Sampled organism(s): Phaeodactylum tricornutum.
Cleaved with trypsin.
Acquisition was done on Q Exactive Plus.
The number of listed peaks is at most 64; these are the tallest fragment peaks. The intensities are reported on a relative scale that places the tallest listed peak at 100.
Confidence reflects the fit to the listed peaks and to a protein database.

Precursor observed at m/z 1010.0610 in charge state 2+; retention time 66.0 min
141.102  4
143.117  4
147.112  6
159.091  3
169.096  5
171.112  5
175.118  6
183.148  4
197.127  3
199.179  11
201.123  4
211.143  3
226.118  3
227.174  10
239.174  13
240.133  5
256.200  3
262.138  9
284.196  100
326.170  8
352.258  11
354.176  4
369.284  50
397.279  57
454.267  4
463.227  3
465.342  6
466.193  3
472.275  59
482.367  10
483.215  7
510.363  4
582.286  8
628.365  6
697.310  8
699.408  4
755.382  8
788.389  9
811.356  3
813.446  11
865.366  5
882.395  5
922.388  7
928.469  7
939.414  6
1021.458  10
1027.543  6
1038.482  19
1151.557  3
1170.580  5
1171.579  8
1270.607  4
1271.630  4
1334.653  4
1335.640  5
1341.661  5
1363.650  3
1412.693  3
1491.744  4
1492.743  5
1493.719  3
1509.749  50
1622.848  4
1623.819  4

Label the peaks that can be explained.
ion	m/z
int. PA-CO	141.10
a(2)	143.12
y(1)	147.11
int. PA	169.10
b(2)	171.11
int. IP-CO	183.15
int. VP	197.13
int. LI-CO	199.18
int. IP	211.14
int. LI	227.17
int. PAA	240.13
a(3)	256.20
y(2)	262.14
b(3)	284.20
int. PLD	326.17
int. PAAN	354.18
a(4)	369.28
b(4)	397.28
y(4)-H2O	454.27
y(4)	472.28
a(5)	482.37
int. PAANE	483.22
b(5)	510.36
int. PAANEV	582.29
y(6)	628.37
y(7)	699.41
y(15) 2+	755.38
y(8)	813.45
y(9)	928.47
y(10)	1027.54
y(13)	1341.66
y(14)	1412.69
y(15)-H2O	1491.74
y(15)-H2O isotope	1492.74
y(15)	1509.75

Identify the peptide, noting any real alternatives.
LGLIIPAANEVDNAGVPLDK (99%)

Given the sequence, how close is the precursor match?
Compared with the calculated m/z (1010.0597), the error amounts to +1.3 ppm.

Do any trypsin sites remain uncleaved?
None were missed.

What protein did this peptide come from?
Helicase ATP-binding domain-containing protein (PTTT1_LOCUS40659, A0A8J9X5G1), residues 1083 to 1102.

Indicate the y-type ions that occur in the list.
y1, y2, y4, y6, y7, y8, y9, y10, y13, y14 and y15.